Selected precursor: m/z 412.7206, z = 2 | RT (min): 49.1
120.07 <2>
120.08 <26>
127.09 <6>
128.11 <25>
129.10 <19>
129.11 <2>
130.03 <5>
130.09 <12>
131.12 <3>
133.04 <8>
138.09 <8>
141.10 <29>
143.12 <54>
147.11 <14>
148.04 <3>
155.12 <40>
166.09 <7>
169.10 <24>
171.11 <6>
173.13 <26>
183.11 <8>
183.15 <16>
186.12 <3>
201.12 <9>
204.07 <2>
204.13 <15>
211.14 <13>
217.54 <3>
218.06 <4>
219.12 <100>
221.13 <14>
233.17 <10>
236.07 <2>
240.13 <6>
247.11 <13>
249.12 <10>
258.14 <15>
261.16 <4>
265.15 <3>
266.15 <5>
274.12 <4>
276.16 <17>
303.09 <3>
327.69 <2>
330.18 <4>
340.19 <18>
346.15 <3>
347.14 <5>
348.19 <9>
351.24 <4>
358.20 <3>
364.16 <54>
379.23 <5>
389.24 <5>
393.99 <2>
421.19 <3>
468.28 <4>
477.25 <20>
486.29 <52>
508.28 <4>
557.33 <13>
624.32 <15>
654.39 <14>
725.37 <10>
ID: VTFIC(+57.02)GK - 99%
Chemical formula: C37H61N9O10S; Calculated mass: 823.4262 Da; Matched intensity: 31%; Protein match: Acetyl-CoA carboxylase (CUT6, A0A9P8NP38); Taxon: Aspergillus fumigatus; Residues the ladder does not order: none
Peak labels: imm(F) 120.08, y1-18 129.10, y1-17 130.09, imm(C(cam)) 133.04, y1 147.11, a2 173.13, b2-18 183.11, y2-18 186.12, b2 201.12, y2 204.13, b3-18 330.18, y3-18 346.15, y3-17 347.14, b3 348.19, y3 364.16, int FIC(+57.02) 421.19, y4 477.25, y5 624.32, y6 725.37

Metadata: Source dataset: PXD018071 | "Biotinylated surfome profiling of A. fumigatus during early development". Sample origin: Aspergillus fumigatus CEA10. The sample: strain: CEA10; extract: SDS buffer extract. enzyme=trypsin. Tandem mass spectra were obtained on Q Exactive HF.